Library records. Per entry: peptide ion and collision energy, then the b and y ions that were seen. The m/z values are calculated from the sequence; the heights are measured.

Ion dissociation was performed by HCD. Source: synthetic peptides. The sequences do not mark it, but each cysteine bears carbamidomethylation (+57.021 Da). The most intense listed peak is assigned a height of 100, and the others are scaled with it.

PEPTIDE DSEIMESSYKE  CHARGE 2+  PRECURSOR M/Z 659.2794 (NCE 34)
m/z 148.060 (I=20.0) y1+
m/z 203.066 (I=38.3) b2+
m/z 276.155 (I=73.3) y2+
m/z 332.109 (I=100.0) b3+
m/z 437.187 (I=3.3) y7++
m/z 439.219 (I=21.7) y3+
m/z 445.193 (I=23.3) b4+
m/z 526.251 (I=18.3) y4+
m/z 576.233 (I=3.3) b5+
m/z 613.283 (I=46.7) y5+
m/z 705.276 (I=3.3) b6+
m/z 742.325 (I=40.0) y6+
m/z 873.366 (I=85.0) y7+
m/z 986.450 (I=28.3) y8+
m/z 1115.493 (I=8.3) y9+

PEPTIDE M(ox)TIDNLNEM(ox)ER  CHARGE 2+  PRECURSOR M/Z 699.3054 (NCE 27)
m/z 175.119 (I=8.0) y1+
m/z 249.090 (I=68.0) b2+
m/z 362.174 (I=24.0) b3+
m/z 451.197 (I=8.0) y3+
m/z 477.201 (I=8.0) b4+
m/z 580.240 (I=20.0) y4+
m/z 694.282 (I=48.0) y5+
m/z 807.367 (I=24.0) y6+
m/z 921.409 (I=40.0) y7+
m/z 1036.436 (I=100.0) y8+
m/z 1149.521 (I=52.0) y9+
m/z 1250.568 (I=16.0) y10+

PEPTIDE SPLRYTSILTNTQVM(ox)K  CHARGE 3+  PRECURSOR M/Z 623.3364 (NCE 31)
m/z 147.113 (I=13.0) y1+
m/z 185.092 (I=6.0) b2+
m/z 294.148 (I=27.0) y2+
m/z 298.176 (I=5.0) b3+
m/z 309.174 (I=1.0) b5++
m/z 359.698 (I=7.0) b6++
m/z 393.217 (I=19.0) y3+
m/z 403.214 (I=9.0) b7++
m/z 419.210 (I=4.0) y7++
m/z 454.277 (I=7.0) b4+
m/z 459.756 (I=6.0) b8++
m/z 475.752 (I=2.0) y8++
m/z 516.298 (I=2.0) b9++
m/z 521.275 (I=10.0) y4+
m/z 566.822 (I=5.0) b10++
m/z 617.341 (I=9.0) b5+
m/z 622.323 (I=24.0) y5+
m/z 623.843 (I=25.0) b11++
m/z 674.367 (I=3.0) b12++
m/z 718.388 (I=15.0) b6+
m/z 736.366 (I=34.0) y6+
m/z 805.420 (I=71.0) b7+
m/z 837.413 (I=53.0) y7+
m/z 842.459 (I=2.0) y14++
m/z 918.504 (I=100.0) b8+
m/z 950.498 (I=17.0) y8+
m/z 1031.588 (I=26.0) b9+
m/z 1132.636 (I=4.0) b10+
m/z 1246.679 (I=1.0) b11+

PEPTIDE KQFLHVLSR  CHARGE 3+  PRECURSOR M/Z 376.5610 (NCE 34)
m/z 175.119 (I=39.0) y1+
m/z 237.655 (I=1.0) y4++
m/z 257.161 (I=3.0) b2+
m/z 262.151 (I=27.0) y2+
m/z 306.185 (I=58.0) y5++
m/z 327.690 (I=7.0) b5++
m/z 362.727 (I=9.0) y6++
m/z 375.235 (I=100.0) y3+
m/z 404.229 (I=5.0) b3+
m/z 436.261 (I=6.0) y7++
m/z 474.303 (I=98.0) y4+
m/z 500.290 (I=18.0) y8++
m/z 517.313 (I=10.0) b4+
m/z 611.362 (I=41.0) y5+
m/z 654.372 (I=6.0) b5+
m/z 724.446 (I=18.0) y6+
m/z 871.515 (I=2.0) y7+

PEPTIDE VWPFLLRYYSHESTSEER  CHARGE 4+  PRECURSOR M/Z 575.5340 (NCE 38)
m/z 175.119 (I=51.0) y1+
m/z 286.155 (I=35.0) b2+
m/z 304.162 (I=58.0) y2+
m/z 433.204 (I=7.0) y3+
m/z 487.712 (I=17.0) y8++
m/z 520.236 (I=18.0) y4+
m/z 531.228 (I=2.0) y9++
m/z 590.620 (I=3.0) y14+++
m/z 621.284 (I=30.0) y5+
m/z 639.643 (I=3.0) y15+++
m/z 665.992 (I=7.0) b16+++
m/z 671.994 (I=25.0) y16+++
m/z 694.292 (I=2.0) y11++
m/z 708.316 (I=100.0) y6+
m/z 772.342 (I=2.0) y12++
m/z 828.884 (I=22.0) y13++
m/z 885.426 (I=62.0) y14++
m/z 958.961 (I=61.0) y15++
m/z 974.417 (I=13.0) y8+
m/z 1007.487 (I=10.0) y16++
m/z 1061.449 (I=11.0) y9+
m/z 1224.513 (I=3.0) y10+
m/z 1387.576 (I=3.0) y11+

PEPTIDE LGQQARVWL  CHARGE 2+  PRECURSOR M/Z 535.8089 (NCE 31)
m/z 132.102 (I=18.0) y1+
m/z 171.113 (I=17.0) b2+
m/z 299.171 (I=17.0) b3+
m/z 318.181 (I=17.0) y2+
m/z 327.688 (I=8.0) b6++
m/z 427.230 (I=5.0) b4+
m/z 470.262 (I=8.0) b8++
m/z 573.351 (I=22.0) y4+
m/z 644.388 (I=68.0) y5+
m/z 654.368 (I=29.0) b6+
m/z 753.437 (I=55.0) b7+
m/z 772.446 (I=100.0) y6+
m/z 900.505 (I=25.0) y7+
m/z 939.516 (I=16.0) b8+
m/z 957.526 (I=99.0) y8+

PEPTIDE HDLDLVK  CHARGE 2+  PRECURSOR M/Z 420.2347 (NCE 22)
m/z 147.113 (I=100.0) y1+
m/z 246.181 (I=16.0) y2+
m/z 253.093 (I=39.0) b2+
m/z 359.265 (I=41.0) y3+
m/z 366.177 (I=5.0) b3+
m/z 474.292 (I=2.0) y4+
m/z 481.204 (I=67.0) b4+
m/z 587.376 (I=31.0) y5+
m/z 594.288 (I=94.0) b5+
m/z 693.357 (I=86.0) b6+
m/z 702.403 (I=65.0) y6+

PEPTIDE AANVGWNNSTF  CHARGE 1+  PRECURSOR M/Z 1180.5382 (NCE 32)
m/z 143.081 (I=11.6) b2+
m/z 257.124 (I=100.0) b3+
m/z 356.193 (I=38.9) b4+
m/z 413.214 (I=48.4) b5+
m/z 599.294 (I=61.0) b6+
m/z 713.337 (I=40.0) b7+
m/z 827.379 (I=21.1) b8+

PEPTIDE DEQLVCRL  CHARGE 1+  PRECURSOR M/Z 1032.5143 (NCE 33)
m/z 245.077 (I=15.0) b2+
m/z 288.203 (I=7.0) y2+
m/z 373.135 (I=100.0) b3+
m/z 448.234 (I=9.0) y3+
m/z 486.219 (I=53.0) b4+
m/z 547.302 (I=9.0) y4+
m/z 585.288 (I=17.0) b5+
m/z 660.386 (I=7.0) y5+
m/z 788.445 (I=44.0) y6+
m/z 901.420 (I=13.0) b7+
m/z 917.487 (I=98.0) y7+

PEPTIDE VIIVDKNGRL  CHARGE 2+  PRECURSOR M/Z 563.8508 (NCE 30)
m/z 132.102 (I=6.0) y1+
m/z 213.160 (I=74.0) b2+
m/z 294.185 (I=5.0) y5++
m/z 326.244 (I=28.0) b3+
m/z 351.698 (I=4.0) y6++
m/z 401.233 (I=24.0) y7++
m/z 425.312 (I=3.0) b4+
m/z 457.775 (I=100.0) y8++
m/z 459.267 (I=14.0) y4+
m/z 498.303 (I=4.0) b9++
m/z 514.317 (I=29.0) y9++
m/z 587.362 (I=23.0) y5+
m/z 702.389 (I=48.0) y6+
m/z 801.458 (I=80.0) y7+
m/z 914.542 (I=77.0) y8+
m/z 1027.626 (I=3.0) y9+